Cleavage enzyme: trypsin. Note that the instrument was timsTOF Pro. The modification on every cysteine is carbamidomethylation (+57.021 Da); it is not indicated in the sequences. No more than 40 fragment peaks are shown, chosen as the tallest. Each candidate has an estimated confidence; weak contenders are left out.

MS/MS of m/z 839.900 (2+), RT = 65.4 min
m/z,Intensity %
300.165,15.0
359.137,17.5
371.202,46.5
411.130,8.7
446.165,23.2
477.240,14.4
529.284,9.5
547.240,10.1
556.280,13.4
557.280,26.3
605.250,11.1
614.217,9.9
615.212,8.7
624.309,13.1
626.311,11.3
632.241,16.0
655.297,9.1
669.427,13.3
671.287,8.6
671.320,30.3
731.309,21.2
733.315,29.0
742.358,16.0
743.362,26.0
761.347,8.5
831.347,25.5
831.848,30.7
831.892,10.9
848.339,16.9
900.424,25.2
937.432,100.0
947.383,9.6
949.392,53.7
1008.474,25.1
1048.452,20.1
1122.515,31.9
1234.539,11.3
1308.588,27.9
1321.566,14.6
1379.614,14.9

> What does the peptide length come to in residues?
It has 14 residues.

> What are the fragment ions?
b2 at 300.165, b3 at 371.202, y4 at 477.240, a4 at 529.284, b4 at 557.280, y5 at 624.309, b5 at 671.320, b6 at 742.358, y8 at 937.432, y9 at 1008.474, y10 at 1122.515, y11 at 1308.588, y12 at 1379.614

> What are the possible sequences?
* LWAWNAPSEFCLGK, 0.99

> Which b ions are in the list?
b2, b3, b4, b5 and b6.

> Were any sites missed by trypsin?
Zero missed sites.

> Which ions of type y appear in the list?
y4, y5, y8, y9, y10, y11 and y12.